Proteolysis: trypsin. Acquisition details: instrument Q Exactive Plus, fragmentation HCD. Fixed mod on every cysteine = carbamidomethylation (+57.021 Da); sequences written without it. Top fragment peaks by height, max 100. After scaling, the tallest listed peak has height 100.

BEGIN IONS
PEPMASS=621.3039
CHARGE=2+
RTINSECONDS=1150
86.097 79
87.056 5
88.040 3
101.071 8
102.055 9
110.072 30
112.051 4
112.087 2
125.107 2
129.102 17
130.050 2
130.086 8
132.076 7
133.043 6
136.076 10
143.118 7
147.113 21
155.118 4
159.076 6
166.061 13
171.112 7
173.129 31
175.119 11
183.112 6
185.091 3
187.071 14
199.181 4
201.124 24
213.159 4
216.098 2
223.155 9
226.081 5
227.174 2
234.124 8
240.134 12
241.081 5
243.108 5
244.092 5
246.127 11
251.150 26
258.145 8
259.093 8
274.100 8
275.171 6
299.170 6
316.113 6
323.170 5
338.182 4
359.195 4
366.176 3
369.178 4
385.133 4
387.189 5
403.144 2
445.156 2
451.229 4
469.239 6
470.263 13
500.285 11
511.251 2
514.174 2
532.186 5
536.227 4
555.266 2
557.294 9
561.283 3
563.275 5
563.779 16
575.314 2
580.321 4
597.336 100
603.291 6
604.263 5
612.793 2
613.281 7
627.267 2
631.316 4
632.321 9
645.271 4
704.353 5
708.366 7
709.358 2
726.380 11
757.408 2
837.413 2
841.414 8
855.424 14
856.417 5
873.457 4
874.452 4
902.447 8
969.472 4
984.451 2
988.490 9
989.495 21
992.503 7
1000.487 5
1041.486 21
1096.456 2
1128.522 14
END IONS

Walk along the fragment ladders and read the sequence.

The precursor, m/z 621.3039 with charge state 2+, has neutral mass 1240.593 Da.

Stepping through the y ions from the C-terminus, beginning from water plus a proton (19.018):
y1 147.113: +128.095 = K
y2 275.171: +128.058 = Q
y4 500.285: +225.114 = a gap (could be P + Q, in either order)
y5 597.336: +97.051 = P
y6 726.380: +129.044 = E
y7 855.424: +129.044 = E
y8 984.451: +129.027 = E
y9 1041.486: +57.035 = G
y10 1128.522: +87.036 = S
From the final y ion to the full peptide (MH+): 113.08 = L/I

b series, N-terminal residue first, counted from a proton (1.007):
b2 201.124: +200.117 = a gap (could be L/I + S, or T + V, in either order)
b3 258.145: +57.021 = G
b4 387.189: +129.044 = E
b6 645.271: +258.082 = perhaps E + E

What the steps support is LSGEEEP[gap 225.114]QK; they leave the rest open. L is written for L/I.

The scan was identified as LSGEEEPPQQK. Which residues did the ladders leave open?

225.114: PQ, 225.111 by calculation
Calculated mass 1240.594 Da; observed 1240.593 Da.

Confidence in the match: firm
Marked peaks: y5 at 597.336, Imm-L/I at 86.097, a2 at 173.129, b2 at 201.124, y1 at 147.113, y9 at 1041.486, y1-H2O at 129.102, y7 at 855.424, y10 at 1128.522, int GE at 187.071, b3-H2O at 240.134, y4 at 500.285, y6 at 726.380, Imm-E at 102.055, y1-NH3 at 130.086, b3 at 258.145, int EE at 259.093, Imm-Q at 101.071, y6-H2O at 708.366, int GE-CO at 159.076, int GEE at 316.113, y2 at 275.171, b2-H2O at 183.112, y5 2+ at 299.170, int PPQ at 323.170, b4 at 387.189, int EE-H2O at 241.081, b4-H2O at 369.178, int PPQQ at 451.229, b6 at 645.271, a4 at 359.195, b6-H2O at 627.267, int GEEE at 445.156, p-NH3 2+ at 612.793, y8 at 984.451, y6-NH3 at 709.358, int SGEE at 403.144, y7-H2O at 837.413